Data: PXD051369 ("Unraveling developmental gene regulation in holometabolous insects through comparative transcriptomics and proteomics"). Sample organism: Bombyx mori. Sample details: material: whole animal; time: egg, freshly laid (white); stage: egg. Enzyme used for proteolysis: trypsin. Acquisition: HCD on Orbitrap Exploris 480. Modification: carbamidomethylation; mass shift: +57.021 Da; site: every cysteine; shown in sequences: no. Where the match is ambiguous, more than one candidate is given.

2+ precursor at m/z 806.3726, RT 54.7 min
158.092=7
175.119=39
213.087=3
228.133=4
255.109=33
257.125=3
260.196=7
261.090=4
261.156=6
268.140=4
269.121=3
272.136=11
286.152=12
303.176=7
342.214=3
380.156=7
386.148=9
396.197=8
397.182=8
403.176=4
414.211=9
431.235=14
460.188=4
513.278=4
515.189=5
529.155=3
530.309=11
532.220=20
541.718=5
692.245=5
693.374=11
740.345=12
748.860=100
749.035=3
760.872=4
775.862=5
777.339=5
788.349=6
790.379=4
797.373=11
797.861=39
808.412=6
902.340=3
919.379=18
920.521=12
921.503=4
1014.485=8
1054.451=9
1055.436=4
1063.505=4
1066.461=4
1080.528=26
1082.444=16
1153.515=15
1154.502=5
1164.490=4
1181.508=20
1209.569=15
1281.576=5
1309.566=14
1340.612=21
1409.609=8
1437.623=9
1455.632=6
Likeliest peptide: DRMECLNYVQQR
Reliability: confident
Mods: only the fixed ones; Calculated monoisotopic mass: 1610.7293 Da; Precursor mass error: +0.8 ppm; Bond coverage: 10 of 11; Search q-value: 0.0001; Order taken from the database: L6-N7
Fragment ions:
748.860,y11(2+)
175.119,y1
797.861,prec-NH3(2+)
255.109,b2-NH3
1080.528,y8
1340.612,y10
532.220,b4
1181.508,b9
919.379,b7
1082.444,b8
1209.569,y9
1153.515,a9
1309.566,b10
431.235,y3
286.152,y2-NH3
740.345,y11-NH3(2+)
272.136,b2
530.309,y4
693.374,y5
797.373,prec-H2O(2+)
1437.623,b11
414.211,y3-NH3
1054.451,a8
386.148,b3-NH3
303.176,y2
158.092,y1-NH3
515.189,b4-NH3
692.245,b5
541.718,b8(2+)
1281.576,a10
513.278,y4-NH3
790.379,y6-NH3
1164.490,b9-NH3
261.090,ME internal
403.176,b3
228.133,LN internal
460.188,b7(2+)
1063.505,y8-NH3
257.125,QQ internal
902.340,b7-NH3